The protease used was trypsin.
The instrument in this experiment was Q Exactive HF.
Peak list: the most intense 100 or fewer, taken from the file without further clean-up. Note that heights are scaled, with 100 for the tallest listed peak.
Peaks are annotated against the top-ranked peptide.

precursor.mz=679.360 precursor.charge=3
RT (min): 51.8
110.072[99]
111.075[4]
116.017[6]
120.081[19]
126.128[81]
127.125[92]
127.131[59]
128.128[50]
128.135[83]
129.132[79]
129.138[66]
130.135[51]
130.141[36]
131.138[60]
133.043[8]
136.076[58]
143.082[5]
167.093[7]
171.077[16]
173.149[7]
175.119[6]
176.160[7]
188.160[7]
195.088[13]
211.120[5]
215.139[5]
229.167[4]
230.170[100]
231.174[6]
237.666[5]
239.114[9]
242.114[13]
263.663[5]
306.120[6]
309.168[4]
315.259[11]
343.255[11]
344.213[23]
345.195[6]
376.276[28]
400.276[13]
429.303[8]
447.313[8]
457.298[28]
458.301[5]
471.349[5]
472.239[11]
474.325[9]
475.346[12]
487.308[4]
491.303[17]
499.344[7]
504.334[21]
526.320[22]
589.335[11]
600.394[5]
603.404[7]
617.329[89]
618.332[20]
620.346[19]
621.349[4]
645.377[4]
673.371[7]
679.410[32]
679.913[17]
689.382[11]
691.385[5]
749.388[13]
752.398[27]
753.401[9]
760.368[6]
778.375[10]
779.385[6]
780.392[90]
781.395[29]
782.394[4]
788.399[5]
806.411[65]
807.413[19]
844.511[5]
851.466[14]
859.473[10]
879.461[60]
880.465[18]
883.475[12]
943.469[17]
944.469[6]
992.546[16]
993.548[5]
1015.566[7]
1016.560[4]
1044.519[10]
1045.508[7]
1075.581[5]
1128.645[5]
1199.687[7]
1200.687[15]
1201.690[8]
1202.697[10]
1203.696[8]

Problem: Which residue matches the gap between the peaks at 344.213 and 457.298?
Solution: Delta = 113.085; match: leucine or isoleucine (L/I) (residue mass 113.084).

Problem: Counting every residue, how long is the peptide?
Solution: 13 residues long.

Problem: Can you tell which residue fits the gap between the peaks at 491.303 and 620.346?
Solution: Observed 129.043, residue mass 129.043, matched to glutamate (E).

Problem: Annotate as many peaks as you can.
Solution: 491.303 [y2], 620.346 [y3], 749.388 [y4], 806.411 [y5], 943.469 [y6], 472.239 [y6^2+], 1044.519 [y7], 344.213 [b1], 457.298 [b2], 617.329 [b3], 780.392 [b4], 879.461 [b5], 992.546 [b6], 788.399 [y5-18], 1075.581 [b7-18], 429.303 [a2], 589.335 [a3], 752.398 [a4], 851.466 [a5], 167.093 [HG-28 internal], 195.088 [HG internal], 211.120 [TH-28 internal], 215.139 [IT internal], 239.114 [TH internal], 487.308 [EK[TMT6plex] internal], 673.371 [GEEK[TMT6plex] internal], 110.072 [imm H], 133.043 [imm C(cam)], 136.076 [imm Y], 230.170 [whole tag], 126.128 [reporter], 127.125 [reporter], 127.131 [reporter], 128.128 [reporter], 128.135 [reporter], 129.132 [reporter], 129.138 [reporter], 130.135 [reporter], 130.141 [reporter], 131.138 [reporter], 111.075 [imm H 13C], 231.174 [whole tag 13C], 458.301 [b2 13C], 618.332 [b3 13C], 621.349 [y3 13C], 753.401 [a4 13C], 781.395 [b4 13C], 782.394 [b4 13C2], 807.413 [y5 13C], 880.465 [b5 13C], 944.469 [y6 13C], 993.548 [b6 13C]

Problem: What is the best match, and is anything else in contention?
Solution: [TMT6plex]-NLC[Carbamidomethyl]YVITHGEEK[TMT6plex]D - 99%